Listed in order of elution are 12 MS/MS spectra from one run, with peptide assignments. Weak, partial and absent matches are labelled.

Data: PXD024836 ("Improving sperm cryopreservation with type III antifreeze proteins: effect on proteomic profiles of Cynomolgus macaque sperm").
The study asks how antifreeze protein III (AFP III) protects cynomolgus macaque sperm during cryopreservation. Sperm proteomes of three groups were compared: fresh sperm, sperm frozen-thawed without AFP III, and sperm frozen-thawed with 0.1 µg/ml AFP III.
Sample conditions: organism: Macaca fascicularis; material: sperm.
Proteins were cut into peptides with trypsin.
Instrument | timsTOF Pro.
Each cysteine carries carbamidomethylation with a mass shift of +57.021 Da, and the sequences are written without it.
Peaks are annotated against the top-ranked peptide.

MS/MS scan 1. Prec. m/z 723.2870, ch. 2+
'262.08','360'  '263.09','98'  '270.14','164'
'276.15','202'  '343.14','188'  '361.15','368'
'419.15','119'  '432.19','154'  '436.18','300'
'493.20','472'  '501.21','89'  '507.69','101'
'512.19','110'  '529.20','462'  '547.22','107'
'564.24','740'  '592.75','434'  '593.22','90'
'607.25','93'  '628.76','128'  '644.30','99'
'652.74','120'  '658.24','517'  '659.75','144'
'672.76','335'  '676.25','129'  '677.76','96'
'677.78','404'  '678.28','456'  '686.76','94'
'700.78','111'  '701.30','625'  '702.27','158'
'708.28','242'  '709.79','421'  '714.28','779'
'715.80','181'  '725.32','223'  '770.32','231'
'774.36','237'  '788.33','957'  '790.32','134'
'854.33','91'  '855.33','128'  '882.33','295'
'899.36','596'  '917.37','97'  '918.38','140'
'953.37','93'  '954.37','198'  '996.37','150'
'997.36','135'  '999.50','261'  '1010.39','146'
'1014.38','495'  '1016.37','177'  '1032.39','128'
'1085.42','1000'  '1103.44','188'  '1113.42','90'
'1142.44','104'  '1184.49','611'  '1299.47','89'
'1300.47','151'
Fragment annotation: 276.15 is y2+ +EK, 436.18 is y3+ +C, 493.20 is y4+ +G, 564.24 is y5+ +A, 701.30 is y6+ +H, 788.33 is y7+ +S, 899.36 is y8+ +E(-h2o), 1014.38 is y9+ +D, 507.69 is y9++, 1085.42 is y10+ +A, 1184.49 is y11+ +V, 592.75 is y11++, 672.76 is y12++ +C, 262.08 is b2+ +TC, 361.15 is b3+ +V, 432.19 is b4+ +A, 658.24 is b6+ +DE(-h2o), 882.33 is b8+ +SH, 953.37 is b9+ +A, 1010.39 is b10+ +G, 1299.47 is b12+ +CE, 770.32 is y7-H2O+, 996.37 is y9-H2O+, 997.36 is y9-NH3+, 343.14 is b3-H2O+, 529.20 is b5-H2O+, 854.33 is a8+, 714.28 is precursor-H2O++
Best match: TCVADE(-h2o)SHAGCEK
Probability correct: 50%
Alternative assignments: TCVADES(-h2o)HAGCEK 20%; TCVAD(-h2o)ESHAGCEK 20%
Same sequence; the site is what is uncertain.

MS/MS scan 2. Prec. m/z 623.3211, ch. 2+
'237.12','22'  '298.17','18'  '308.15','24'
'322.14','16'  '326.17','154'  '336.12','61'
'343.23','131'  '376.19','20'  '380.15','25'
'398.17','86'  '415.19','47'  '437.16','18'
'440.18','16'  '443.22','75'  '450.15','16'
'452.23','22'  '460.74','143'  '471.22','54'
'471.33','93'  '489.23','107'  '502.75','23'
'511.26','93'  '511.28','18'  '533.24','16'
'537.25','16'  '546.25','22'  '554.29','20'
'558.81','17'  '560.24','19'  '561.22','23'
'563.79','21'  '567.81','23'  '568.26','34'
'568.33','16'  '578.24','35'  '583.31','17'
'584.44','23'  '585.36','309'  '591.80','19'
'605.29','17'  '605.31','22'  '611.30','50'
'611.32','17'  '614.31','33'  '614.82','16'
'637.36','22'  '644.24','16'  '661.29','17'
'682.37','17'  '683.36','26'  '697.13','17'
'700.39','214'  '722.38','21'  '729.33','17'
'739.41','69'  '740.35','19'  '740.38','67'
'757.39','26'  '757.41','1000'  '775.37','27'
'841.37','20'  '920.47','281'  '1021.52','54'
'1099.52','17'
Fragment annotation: 343.23 is y3+ +PVK, 471.33 is y4+ +K, 585.36 is y5+ +N, 739.41 is y7+ +GN(-nh3), 558.81 is y10++ +ITY, 661.29 is b6+, 1099.52 is b10+, 722.38 is y7-NH3+, 443.22 is y8-NH3++, 326.17 is b3-H2O+, 489.23 is b4-H2O+, 546.25 is b5-H2O+, 614.31 is precursor-H2O++, 614.82 is precursor-NH3++
Best match: EITYGN(-nh3)NKPVK
Probability correct: 55%
Alternative assignments: EITYGNN(-nh3)KPVK 20%; something unlisted 25%
Same sequence; the site is what is uncertain.

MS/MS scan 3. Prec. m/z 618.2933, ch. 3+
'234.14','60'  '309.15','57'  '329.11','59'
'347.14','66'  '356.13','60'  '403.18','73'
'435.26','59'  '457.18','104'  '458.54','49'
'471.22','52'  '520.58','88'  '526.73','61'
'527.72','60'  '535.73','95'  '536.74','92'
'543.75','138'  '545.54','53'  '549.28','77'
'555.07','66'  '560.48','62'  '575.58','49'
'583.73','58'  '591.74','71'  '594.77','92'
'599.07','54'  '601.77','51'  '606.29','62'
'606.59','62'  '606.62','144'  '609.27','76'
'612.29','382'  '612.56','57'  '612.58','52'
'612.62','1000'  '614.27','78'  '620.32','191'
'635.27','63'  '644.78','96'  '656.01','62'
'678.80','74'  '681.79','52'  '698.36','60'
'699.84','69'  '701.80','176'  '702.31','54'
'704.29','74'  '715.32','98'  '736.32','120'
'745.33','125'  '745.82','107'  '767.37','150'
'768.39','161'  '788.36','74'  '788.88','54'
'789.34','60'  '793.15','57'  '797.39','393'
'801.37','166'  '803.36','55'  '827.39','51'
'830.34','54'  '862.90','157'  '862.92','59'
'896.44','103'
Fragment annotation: 234.14 is y2+ +SK, 549.28 is y5+ +DSI, 620.32 is y6+ +A, 767.37 is y7+ +F, 896.44 is y8+ +E, 797.39 is y14++, 862.92 is y15++ +M, 347.14 is b3+ +QMS, 543.75 is b9++, 788.88 is y14-NH3++, 457.18 is b4-H2O+, 614.27 is b5-NH3+, 701.80 is b12-NH3++, 745.33 is b13-NH3++, 801.37 is b14-H2O++, 612.29 is precursor-H2O+++, 612.62 is precursor-NH3+++, 403.18 is internal-DSIS
Best match: QMSQRES(-h2o)KEFADSISK
Probability correct: 30%
Alternative assignments: QMSQRESKE(-h2o)FADSISK 30%; QMSQRE(-h2o)SKEFADSISK 25%; something unlisted 15%
Same sequence; the site is what is uncertain.

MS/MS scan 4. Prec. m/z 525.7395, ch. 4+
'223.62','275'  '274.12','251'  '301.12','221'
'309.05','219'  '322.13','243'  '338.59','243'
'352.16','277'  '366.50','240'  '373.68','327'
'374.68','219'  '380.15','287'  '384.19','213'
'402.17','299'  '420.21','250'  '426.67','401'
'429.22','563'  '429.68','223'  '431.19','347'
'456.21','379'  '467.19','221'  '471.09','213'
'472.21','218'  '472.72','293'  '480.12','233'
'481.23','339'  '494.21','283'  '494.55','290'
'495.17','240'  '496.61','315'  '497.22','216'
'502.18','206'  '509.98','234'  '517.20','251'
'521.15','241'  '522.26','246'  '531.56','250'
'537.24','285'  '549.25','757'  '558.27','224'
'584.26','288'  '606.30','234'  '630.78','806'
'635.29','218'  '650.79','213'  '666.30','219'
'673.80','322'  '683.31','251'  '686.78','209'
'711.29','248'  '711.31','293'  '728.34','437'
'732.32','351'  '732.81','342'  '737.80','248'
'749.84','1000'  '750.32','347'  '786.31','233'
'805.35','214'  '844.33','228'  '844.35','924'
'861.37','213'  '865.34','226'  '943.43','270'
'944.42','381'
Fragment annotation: 223.62 is y3++ +RDR, 373.68 is y6++ +AND, 861.37 is y7+ +D, 431.19 is y7++, 549.25 is y9++ +HV, 366.50 is y9+++, 630.78 is y10++ +Y, 749.84 is y12++ +HT, 429.22 is y3-NH3+, 728.34 is y6-H2O+, 844.35 is y7-NH3+, 943.43 is y8-NH3+, 472.21 is y8-NH3++, 805.35 is y13-NH3++, 274.12 is b3-H2O+, 456.21 is b5-H2O+, 402.17 is internal-HTY
Best match: GSFS(-h2o)IQHTYHVDANDRDR
Probability correct: 20%
Alternative assignments: GS(-h2o)FSIQHTYHVDANDRDR 15%; something unlisted 65%
Same sequence; the site is what is uncertain.

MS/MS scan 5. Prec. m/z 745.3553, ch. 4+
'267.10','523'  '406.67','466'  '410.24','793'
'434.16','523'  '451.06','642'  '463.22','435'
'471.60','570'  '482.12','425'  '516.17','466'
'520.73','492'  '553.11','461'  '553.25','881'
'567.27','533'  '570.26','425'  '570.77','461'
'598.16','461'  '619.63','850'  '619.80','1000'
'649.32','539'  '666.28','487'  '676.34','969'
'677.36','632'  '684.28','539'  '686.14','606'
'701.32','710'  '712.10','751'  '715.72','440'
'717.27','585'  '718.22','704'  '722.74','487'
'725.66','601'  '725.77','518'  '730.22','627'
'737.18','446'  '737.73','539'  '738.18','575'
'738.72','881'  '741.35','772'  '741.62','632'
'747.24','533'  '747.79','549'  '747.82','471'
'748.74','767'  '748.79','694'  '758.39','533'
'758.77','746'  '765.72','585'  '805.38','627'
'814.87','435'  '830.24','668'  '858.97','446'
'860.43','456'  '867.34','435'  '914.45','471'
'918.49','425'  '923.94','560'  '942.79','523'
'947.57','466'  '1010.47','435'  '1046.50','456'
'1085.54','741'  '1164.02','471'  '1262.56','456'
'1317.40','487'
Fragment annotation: 567.27 is y10++, 1262.56 is y11+ +E, 765.72 is y21+++, 684.28 is b6+, 406.67 is b8++ +GA, 463.22 is b9++ +L, 520.73 is b10++ +D, 570.26 is b11++ +V, 619.80 is b12++ +V, 676.34 is b13++ +I, 1164.02 is b22++, 805.38 is y14-H2O++, 666.28 is b6-H2O+, 914.45 is b17-H2O++
Best match: HQHGSHGALDVVIVEHEGDGN(deam)HHLVQR
Probability correct: 50%
Alternative assignments: HQHGSHGALDVVIVEHEGDGNHHLVQ(deam)R 25%; something unlisted 25%
Same sequence; the site is what is uncertain.

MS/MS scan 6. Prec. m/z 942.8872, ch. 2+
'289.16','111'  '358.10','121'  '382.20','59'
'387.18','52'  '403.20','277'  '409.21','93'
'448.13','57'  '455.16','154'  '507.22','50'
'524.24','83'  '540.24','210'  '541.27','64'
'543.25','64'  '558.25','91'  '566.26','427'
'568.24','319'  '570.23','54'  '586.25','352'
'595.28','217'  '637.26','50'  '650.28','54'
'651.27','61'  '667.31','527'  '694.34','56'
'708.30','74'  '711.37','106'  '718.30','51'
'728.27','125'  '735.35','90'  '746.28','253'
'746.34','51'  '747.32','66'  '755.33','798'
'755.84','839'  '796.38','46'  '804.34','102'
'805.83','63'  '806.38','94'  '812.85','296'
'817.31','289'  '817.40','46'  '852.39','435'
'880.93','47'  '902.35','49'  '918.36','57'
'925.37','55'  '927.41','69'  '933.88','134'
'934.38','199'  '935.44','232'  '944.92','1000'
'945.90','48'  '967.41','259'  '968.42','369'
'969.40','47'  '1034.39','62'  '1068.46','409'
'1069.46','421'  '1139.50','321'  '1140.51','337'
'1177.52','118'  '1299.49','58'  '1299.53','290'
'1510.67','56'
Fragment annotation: 289.16 is y2+ +NR, 403.20 is y3+ +N, 566.26 is y4+ +Y, 667.31 is y5+ +T, 852.39 is y7+ +GQ, 967.41 is y8+ +N(deam), 1068.46 is y9+ +T, 1139.50 is y10+ +A, 1299.53 is y11+ +C, 755.33 is y13++ +PI, 812.85 is y14++ +D, 586.25 is b5+, 746.28 is b6+ +C, 817.31 is b7+ +A, 918.36 is b8+ +T, 804.34 is y14-NH3++, 358.10 is b3-H2O+, 455.16 is b4-H2O+, 568.24 is b5-H2O+, 728.27 is b6-H2O+, 558.25 is a5+, 933.88 is precursor-H2O++, 934.38 is precursor-NH3++, 507.22 is internal-QTYN, 543.25 is internal-PICAT, 755.84 is y13++ 13C, 1069.46 is y9+ 13C, 1140.51 is y10+ 13C
Best match: EMDPICATN(deam)GQTYNNR
Probability correct: 99%
Theoretical neutral mass: 1883.7778 Da
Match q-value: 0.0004
Stretches of unproven order: E1-M2, P4-I5, G10-Q11, N15-R16

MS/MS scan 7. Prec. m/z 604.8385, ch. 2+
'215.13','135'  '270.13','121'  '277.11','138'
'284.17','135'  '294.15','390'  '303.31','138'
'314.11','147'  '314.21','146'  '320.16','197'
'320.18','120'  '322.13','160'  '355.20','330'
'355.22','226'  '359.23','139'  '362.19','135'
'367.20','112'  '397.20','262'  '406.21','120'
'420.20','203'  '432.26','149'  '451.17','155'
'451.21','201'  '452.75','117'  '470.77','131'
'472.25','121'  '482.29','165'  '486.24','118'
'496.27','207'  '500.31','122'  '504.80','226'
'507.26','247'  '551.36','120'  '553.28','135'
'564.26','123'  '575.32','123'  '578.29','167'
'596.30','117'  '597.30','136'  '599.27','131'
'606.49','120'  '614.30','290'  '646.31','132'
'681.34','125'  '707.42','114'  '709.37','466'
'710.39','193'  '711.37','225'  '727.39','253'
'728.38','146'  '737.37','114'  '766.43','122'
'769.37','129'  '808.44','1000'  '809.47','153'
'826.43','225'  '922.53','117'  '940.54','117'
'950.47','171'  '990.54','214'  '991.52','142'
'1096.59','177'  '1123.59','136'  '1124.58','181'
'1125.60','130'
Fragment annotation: none made
Best match: none found

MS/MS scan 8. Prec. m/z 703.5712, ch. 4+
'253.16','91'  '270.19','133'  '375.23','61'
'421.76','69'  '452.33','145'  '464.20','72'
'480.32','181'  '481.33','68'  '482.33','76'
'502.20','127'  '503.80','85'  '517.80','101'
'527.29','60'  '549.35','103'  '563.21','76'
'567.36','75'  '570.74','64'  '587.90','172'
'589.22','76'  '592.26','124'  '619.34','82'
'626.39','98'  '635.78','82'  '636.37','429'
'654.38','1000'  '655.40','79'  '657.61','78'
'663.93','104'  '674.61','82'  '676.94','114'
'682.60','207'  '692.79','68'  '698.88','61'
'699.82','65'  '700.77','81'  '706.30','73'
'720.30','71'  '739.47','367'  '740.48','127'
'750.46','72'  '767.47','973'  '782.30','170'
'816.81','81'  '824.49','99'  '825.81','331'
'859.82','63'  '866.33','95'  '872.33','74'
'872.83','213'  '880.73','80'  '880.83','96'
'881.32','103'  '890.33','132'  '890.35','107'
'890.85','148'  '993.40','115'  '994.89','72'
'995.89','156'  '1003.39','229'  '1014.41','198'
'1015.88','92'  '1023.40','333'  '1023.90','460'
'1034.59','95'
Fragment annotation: 592.26 is y5+, 706.30 is y6+ +N, 866.33 is y7+ +C, 1003.39 is y8+ +H, 502.20 is y8++, 700.77 is y11++ +MEH, 782.30 is y12++ +Y, 816.81 is y13++ +S(-h2o), 880.83 is y14++ +Q, 270.19 is b2+ +IR, 480.32 is b4+ +PI, 567.36 is b5+ +S, 654.38 is b6+ +S, 767.47 is b7+ +I, 824.49 is b8+ +G, 872.33 is y14-NH3++, 1014.41 is y17-NH3++, 253.16 is b2-NH3+, 549.35 is b5-H2O+, 636.37 is b6-H2O+, 375.23 is b7-H2O++, 1034.59 is b10-NH3+, 517.80 is b10-NH3++, 452.33 is a4+, 626.39 is a6+, 739.47 is a7+
Best match: IRPISSIGQVQS(-h2o)YMEHHCNNSTDR
Probability correct: 85%
Alternative assignments: something unlisted 15%
Theoretical neutral mass: 2810.2977 Da
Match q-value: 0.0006
Stretches of unproven order: I1-R2, P3-I4, Q9-V10, M14-H16, N20-R24

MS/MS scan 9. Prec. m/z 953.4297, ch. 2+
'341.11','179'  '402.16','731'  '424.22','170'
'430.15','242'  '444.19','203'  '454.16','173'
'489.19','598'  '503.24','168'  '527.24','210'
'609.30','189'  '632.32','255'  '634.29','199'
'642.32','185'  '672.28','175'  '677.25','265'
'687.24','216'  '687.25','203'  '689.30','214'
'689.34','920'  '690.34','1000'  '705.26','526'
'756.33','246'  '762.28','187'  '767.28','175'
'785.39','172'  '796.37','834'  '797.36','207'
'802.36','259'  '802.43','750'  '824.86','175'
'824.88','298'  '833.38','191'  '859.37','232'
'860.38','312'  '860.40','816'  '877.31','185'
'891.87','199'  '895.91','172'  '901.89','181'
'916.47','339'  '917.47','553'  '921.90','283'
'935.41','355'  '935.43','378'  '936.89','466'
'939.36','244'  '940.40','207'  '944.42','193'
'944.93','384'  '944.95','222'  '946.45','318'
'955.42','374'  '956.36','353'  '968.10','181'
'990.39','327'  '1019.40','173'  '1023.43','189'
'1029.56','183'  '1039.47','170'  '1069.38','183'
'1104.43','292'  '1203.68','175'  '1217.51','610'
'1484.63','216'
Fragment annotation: 632.32 is y5+, 689.34 is y6+ +G, 916.47 is y8+ +NL, 1029.56 is y9+ +L, 796.37 is y15++, 824.88 is y16++ +G, 860.40 is y17++ +A, 895.91 is y18++ +A, 402.16 is b5+, 489.19 is b6+ +S, 705.26 is b8+ +SE, 762.28 is b9+ +G, 877.31 is b10+ +N(deam), 990.39 is b11+ +L, 1104.43 is b12+ +N, 1217.51 is b13+ +L, 785.39 is y7-NH3+, 687.25 is b8-H2O+, 1484.63 is b16-NH3+, 944.42 is precursor-H2O++, 944.93 is precursor-H2O++ 13C
Best match: DAAGSSSEGN(deam)LNLGNLEEK
Probability correct: 98%
Theoretical neutral mass: 1904.8599 Da
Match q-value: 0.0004
Stretches of unproven order: S7-E8, N15-K19

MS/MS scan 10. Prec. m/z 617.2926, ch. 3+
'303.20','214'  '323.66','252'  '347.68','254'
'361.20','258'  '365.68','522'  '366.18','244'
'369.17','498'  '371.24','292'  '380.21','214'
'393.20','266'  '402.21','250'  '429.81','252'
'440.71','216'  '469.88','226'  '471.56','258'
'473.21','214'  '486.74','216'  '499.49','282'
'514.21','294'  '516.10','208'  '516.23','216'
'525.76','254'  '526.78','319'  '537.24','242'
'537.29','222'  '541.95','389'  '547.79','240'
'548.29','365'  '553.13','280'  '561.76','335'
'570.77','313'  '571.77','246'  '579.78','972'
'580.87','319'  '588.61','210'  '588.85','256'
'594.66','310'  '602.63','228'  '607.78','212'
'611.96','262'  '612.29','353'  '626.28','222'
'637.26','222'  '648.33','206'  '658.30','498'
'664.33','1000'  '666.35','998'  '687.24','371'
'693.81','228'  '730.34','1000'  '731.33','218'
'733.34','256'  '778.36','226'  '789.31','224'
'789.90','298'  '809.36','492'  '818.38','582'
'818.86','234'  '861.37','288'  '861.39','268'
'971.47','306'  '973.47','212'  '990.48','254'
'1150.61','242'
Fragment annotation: 664.33 is y6+, 818.38 is y14++, 371.24 is b3+ +TIR, 730.34 is b6+ +PM(ox)D, 365.68 is b6++, 861.39 is b7+ +M, 537.24 is b9++ +ET(-h2o), 658.30 is b11++ +IE, 693.81 is b12++ +A, 323.66 is y6-H2O++, 380.21 is y7-H2O++, 971.47 is y9-H2O+, 486.74 is y9-NH3++, 731.33 is y13-H2O++, 809.36 is y14-H2O++, 666.35 is b6-CH4SO+, 778.36 is b14-NH3++
Best match: TIRPM(ox)DMET(-h2o)IEASVMK
Probability correct: 55%
Alternative assignments: TIRPM(ox)DME(-h2o)TIEASVMK 30%
Same sequence; the site is what is uncertain.

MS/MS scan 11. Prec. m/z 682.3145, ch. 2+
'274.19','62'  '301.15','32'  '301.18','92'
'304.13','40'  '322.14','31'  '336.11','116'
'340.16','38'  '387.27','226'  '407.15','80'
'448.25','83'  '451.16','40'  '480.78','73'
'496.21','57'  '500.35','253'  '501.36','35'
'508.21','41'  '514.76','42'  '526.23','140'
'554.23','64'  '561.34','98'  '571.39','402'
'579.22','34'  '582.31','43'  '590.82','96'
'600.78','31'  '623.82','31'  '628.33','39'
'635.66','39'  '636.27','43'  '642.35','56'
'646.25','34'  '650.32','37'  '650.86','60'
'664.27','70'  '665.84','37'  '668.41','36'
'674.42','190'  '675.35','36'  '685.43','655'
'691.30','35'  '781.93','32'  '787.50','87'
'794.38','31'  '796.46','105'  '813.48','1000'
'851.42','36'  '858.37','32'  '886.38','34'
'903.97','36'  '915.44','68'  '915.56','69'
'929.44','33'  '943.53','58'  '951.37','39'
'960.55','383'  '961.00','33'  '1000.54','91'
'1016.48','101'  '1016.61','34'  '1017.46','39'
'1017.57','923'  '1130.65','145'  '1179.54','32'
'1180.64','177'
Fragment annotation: none made
Best match: not identified

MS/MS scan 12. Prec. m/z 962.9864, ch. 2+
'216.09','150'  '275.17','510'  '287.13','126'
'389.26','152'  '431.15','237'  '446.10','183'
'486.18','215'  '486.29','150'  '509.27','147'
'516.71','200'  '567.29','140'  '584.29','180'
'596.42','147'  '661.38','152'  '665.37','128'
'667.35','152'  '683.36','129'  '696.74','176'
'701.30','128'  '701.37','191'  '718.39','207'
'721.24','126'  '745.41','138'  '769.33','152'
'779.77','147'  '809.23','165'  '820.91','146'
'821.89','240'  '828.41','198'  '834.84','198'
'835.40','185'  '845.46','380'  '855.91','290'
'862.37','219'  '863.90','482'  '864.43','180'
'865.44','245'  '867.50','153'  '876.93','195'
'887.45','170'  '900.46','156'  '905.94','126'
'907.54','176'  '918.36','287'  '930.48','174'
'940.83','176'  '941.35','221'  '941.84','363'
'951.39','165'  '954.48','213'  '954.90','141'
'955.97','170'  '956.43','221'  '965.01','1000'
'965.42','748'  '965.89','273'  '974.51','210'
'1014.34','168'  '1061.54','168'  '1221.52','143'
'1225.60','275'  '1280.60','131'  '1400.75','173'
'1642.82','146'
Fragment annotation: 275.17 is y3+ +AGK, 845.46 is y8+, 974.51 is y9+ +Q(deam), 1061.54 is y10+ +S, 863.90 is y16++, 701.37 is b7+, 864.43 is b8+ +Y, 683.36 is b7-H2O+, 954.48 is precursor-NH3++
Best match: VVSQSSIYSQ(deam)TENLIAGK
Probability correct: 35%
Alternative assignments: VVSQSSIYSQTEN(deam)LIAGK 10%; something unlisted 55%
Same sequence; the site is what is uncertain.